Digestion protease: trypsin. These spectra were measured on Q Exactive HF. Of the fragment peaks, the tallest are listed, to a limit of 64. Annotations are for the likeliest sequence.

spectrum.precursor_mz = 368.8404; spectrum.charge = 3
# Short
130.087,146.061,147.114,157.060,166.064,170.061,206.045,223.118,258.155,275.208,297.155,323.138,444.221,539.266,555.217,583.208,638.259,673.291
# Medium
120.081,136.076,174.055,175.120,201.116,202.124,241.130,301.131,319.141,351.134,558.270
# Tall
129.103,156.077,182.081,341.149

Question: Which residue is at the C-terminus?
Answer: H, that is, histidine.

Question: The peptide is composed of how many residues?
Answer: 9 residues long.

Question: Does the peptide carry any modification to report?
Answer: No reportable modification.

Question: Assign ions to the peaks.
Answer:
y1 +H: 156.077
y2 +Y: 319.141
b2 +TR: 258.155
b4 +EG: 444.221
b5 +N: 558.270
b6 +D: 673.291
y2-H2O: 301.131
b2-NH3: 241.130
imm. Y: 136.076

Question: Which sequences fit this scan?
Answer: TREGNDLYH - confident, 99%

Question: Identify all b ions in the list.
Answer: b2, b4, b5 and b6.

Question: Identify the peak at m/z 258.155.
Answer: The ion b2 gives the peak at m/z 258.155; it corresponds to the first 2 residues (TR), charge 1+.